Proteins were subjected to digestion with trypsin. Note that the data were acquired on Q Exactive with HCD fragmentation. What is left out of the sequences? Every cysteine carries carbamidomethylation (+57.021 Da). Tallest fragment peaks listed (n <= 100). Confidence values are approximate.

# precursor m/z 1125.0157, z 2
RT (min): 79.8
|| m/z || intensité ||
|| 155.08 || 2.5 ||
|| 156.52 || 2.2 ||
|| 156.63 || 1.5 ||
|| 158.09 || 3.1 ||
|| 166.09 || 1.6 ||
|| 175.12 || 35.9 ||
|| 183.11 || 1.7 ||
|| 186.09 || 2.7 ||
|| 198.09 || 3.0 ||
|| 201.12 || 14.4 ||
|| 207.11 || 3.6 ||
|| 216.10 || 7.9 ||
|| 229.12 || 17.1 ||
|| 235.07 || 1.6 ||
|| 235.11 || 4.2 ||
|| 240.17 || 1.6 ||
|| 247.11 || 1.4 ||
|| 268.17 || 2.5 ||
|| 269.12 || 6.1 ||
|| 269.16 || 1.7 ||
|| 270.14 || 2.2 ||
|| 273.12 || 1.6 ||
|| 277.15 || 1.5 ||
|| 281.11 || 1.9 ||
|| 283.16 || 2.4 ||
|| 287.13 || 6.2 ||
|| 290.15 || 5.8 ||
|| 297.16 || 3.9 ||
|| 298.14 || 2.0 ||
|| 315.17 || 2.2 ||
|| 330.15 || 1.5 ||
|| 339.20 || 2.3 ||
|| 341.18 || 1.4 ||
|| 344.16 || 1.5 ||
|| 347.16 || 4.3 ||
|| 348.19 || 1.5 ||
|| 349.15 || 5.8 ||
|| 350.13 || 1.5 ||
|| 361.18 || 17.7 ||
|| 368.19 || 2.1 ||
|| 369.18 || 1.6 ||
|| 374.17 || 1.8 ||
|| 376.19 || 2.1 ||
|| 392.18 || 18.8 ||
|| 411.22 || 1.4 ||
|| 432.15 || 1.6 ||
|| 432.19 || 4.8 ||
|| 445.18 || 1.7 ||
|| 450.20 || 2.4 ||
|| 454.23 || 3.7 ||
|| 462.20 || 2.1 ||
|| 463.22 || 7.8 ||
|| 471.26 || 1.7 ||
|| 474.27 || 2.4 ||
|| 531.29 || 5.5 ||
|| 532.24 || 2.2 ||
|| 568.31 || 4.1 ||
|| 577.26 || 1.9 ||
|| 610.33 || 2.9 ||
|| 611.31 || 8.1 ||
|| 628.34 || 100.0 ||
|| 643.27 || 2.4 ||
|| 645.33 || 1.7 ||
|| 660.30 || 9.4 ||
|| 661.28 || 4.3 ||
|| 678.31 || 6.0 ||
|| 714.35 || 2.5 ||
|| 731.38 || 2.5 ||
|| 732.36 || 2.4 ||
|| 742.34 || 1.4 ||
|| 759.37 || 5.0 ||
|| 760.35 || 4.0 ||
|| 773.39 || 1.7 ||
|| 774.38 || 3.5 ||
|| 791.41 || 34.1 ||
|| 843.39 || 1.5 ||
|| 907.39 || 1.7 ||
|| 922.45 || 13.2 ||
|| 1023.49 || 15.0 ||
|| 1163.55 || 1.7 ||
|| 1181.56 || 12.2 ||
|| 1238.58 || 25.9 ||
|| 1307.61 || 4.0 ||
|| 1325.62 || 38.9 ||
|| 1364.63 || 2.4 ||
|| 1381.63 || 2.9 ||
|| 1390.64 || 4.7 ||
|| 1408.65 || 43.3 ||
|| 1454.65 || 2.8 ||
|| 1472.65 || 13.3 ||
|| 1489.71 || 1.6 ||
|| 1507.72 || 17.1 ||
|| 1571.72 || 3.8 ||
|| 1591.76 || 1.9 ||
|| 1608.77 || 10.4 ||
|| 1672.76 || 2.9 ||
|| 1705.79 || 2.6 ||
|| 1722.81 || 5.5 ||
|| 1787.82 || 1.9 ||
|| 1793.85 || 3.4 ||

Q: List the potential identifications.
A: DLYANTVM(+15.99)SGGTTMYPGIADR (99%)

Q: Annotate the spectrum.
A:
- internal-PG, 155.08
- y(1)-NH3, 158.09
- y(1), 175.12
- internal-AN, 186.09
- internal-NT-H2O, 198.09
- a(2), 201.12
- internal-YA-CO, 207.11
- internal-NT, 216.10
- b(2), 229.12
- internal-M(+15.99)S, 235.07
- internal-YA, 235.11
- internal-VM(+15.99), 247.11
- internal-PGI, 268.17
- internal-ANT-H2O, 269.12
- y(2)-NH3, 273.12
- internal-LY, 277.15
- internal-ANT, 287.13
- y(2), 290.15
- internal-NTV-H2O, 297.16
- internal-NTV, 315.17
- internal-PGIA, 339.20
- y(3)-NH3, 344.16
- internal-LYA, 348.19
- internal-YAN, 349.15
- y(3), 361.18
- b(3)-H2O, 374.17
- b(3), 392.18
- internal-YANT, 450.20
- internal-PGIAD, 454.23
- internal-NTVM(+15.99), 462.20
- b(4), 463.22
- y(4), 474.27
- y(5), 531.29
- b(5), 577.26
- y(6)-H2O, 610.33
- y(6)-NH3, 611.31
- y(6), 628.34
- b(6)-H2O, 660.30
- b(6)-NH3, 661.28
- b(6), 678.31
- b(7)-H2O, 759.37
- b(7)-NH3, 760.35
- y(7)-H2O, 773.39
- y(7)-NH3, 774.38
- y(7), 791.41
- b(8)-NH3, 907.39
- y(8), 922.45
- y(9), 1023.49
- y(11)-H2O, 1163.55
- y(11), 1181.56
- y(12), 1238.58
- y(13)-H2O, 1307.61
- y(13), 1325.62
- y(14)-CH4SO, 1408.65
- y(14)-H2O, 1454.65
- y(14), 1472.65
- y(15)-CH4SO, 1507.72
- y(15), 1571.72
- y(16)-CH4SO, 1608.77
- y(16), 1672.76
- y(17)-CH4SO, 1722.81
- y(18)-CH4SO, 1793.85

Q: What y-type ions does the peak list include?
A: y1, y2, y3, y4, y5, y6, y7, y8, y9, y11, y12, y13, y14, y15 and y16.

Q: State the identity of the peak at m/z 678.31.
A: The ion at m/z 678.31 is b(6), corresponding to the first 6 residues (DLYANT), charge 1+.